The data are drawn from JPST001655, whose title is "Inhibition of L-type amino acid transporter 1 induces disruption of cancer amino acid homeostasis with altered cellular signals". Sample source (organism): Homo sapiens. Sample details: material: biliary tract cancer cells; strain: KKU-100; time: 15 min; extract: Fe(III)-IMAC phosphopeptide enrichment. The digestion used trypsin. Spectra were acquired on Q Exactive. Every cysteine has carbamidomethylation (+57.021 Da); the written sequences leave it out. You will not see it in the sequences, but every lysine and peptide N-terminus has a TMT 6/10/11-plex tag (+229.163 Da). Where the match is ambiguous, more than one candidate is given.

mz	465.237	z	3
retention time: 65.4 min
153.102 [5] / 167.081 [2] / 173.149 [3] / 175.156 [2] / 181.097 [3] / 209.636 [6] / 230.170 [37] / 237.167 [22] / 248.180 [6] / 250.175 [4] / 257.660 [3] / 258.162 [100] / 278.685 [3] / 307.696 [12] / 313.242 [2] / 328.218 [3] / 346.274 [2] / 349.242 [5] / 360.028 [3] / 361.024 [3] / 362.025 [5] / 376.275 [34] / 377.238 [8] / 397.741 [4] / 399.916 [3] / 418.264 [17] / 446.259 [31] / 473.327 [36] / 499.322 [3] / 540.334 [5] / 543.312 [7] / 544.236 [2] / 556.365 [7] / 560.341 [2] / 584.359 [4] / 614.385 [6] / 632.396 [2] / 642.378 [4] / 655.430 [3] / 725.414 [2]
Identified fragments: 230.17 is intact tag, 473.33 is y2, 376.28 is y1, 446.26 is b2-H3PO4, 237.17 is y2++, 377.24 is b1, 556.37 is y3-H3PO4, 543.31 is b3-H3PO4, 349.24 is a1, 642.38 is b4-H3PO4, 328.22 is y4-H3PO4++, 278.69 is y3-H3PO4++, 655.43 is y4-H3PO4, 544.24 is b2
Match: FS[Phospho]PVT[Phospho]PK (prob. 99%)
Modified residues: phosphorylation on S2 and phosphorylation on T5
Calculated monoisotopic mass: 1392.6861 Da
Bonds covered: 4 of 6
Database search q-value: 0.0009
Protein: Zyxin (ZYX, Q15942)
Residues: 266-272
Protein's organism: Homo sapiens
Neutral mass: 1392.689 Da
Stretches of unproven order: P3-T5